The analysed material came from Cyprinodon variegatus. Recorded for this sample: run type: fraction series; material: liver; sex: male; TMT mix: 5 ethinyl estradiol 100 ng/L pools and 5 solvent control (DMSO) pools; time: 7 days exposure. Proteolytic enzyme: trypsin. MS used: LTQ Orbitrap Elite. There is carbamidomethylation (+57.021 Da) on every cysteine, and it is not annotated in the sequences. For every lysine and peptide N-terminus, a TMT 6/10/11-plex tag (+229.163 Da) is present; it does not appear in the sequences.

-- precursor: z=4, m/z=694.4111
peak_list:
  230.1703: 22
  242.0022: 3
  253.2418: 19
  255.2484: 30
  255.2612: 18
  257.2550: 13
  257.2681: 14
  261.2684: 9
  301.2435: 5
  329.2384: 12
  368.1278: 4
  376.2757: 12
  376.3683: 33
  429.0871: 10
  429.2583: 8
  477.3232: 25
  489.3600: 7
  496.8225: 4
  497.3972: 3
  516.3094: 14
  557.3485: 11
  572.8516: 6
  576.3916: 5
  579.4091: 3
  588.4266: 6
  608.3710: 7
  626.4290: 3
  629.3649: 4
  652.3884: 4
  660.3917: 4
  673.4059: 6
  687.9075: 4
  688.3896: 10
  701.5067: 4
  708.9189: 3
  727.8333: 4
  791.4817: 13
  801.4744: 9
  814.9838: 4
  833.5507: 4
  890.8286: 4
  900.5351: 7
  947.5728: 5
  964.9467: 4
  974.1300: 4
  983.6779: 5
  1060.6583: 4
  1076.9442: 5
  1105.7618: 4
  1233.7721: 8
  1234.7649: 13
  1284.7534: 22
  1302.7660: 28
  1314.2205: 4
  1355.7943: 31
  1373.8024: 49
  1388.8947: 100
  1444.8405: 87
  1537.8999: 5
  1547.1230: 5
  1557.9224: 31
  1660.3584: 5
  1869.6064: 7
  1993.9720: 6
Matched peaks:
- y1+, 376.2757
- y2+, 477.3232
- y3+, 576.3916
- y5+, 791.4817
- b5++, 516.3094
- b6++, 572.8516
- b7++, 608.3710
- b8+, 1302.7660
- b9+, 1373.8024
- b10+, 1444.8405
- b11+, 1557.9224
- b12++, 814.9838
- b8-H2O+, 1284.7534
- b9-H2O+, 1355.7943
- whole tag, 230.1703
Best candidate: SKLEDIASAALAANAVSQVTK, probability 0.99
Modifications: only the fixed ones
Formula: C113[13C]12H215N28[15N]3O38
Theoretical neutral mass: 2773.6158 Da
Error: -0.2 ppm
Explained intensity: 43%
Bonds covered: 12 of 20
Neutral mass: 2773.615 Da
Further peaks fit a co-eluting peptide: VIDMLVIK, charge 2, m/z 694.95; its peaks: y2+ 489.3600, b3+ 557.3485, y3+ 588.4266, b4+ 688.3896, y4+ 701.5067, b5+ 801.4744, y6+ 947.5728, y7+ 1060.6583